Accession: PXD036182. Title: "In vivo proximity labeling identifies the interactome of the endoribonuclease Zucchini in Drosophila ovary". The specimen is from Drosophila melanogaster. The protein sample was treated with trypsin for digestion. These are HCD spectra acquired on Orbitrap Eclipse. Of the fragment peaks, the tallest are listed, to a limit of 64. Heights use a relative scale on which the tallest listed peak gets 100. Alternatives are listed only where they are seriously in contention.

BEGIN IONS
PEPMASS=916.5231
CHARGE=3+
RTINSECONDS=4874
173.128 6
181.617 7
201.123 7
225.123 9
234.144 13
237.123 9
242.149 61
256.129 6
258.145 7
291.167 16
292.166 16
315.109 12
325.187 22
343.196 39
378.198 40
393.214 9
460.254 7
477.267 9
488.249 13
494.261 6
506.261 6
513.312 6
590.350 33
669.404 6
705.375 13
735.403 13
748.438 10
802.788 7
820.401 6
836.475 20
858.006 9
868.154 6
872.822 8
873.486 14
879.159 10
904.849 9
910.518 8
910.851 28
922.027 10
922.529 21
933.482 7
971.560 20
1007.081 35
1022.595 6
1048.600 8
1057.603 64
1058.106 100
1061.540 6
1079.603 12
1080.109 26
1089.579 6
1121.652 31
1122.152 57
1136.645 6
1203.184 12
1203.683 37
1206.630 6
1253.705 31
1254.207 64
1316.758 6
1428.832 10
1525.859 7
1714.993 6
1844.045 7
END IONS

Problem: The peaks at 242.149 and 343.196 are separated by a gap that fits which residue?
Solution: Observed difference: 101.047. Matching residue: threonine (T). Residue mass: 101.048.

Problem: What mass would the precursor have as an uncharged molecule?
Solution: 2746.547 Da, calculated as (m/z − 1.00728) × 3.

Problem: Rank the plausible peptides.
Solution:
1. LQTYKTAVETAILLLRIDDIVSGSK | 99%

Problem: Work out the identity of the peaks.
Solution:
y2: 234.14
y3: 291.17
y4: 378.20
y5: 477.27
y6: 590.35
y7: 705.38
y8: 820.40
y9: 933.48
y10: 1089.58
y13: 1428.83
y17^2: 922.03
y18^2: 971.56
y19^2: 1007.08
y20^2: 1057.60
y21^2: 1121.65
y22^2: 1203.18
y23^2: 1253.71
b2: 242.15
b3: 343.20
b4: 506.26
b6: 735.40
b11: 1206.63
b19^2: 1079.60
y20-H2O^2: 1048.60
b2-NH3: 225.12
b3-H2O: 325.19
b4-H2O: 488.25
prec-H2O^3: 910.52
prec-NH3^3: 910.85
internal-YK: 292.17
internal-TYK: 393.21
internal-TYKT: 494.26
y17^2 isotope: 922.53
y20^2 isotope: 1058.11
b19^2 isotope: 1080.11
y21^2 isotope: 1122.15
y23^2 isotope: 1254.21

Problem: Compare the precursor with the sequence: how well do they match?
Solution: m/z calculated: 916.5233. Resulting error: -0.2 ppm.

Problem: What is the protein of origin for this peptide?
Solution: T-complex protein 1 subunit gamma (CCT3, P48605), residues 502 to 526.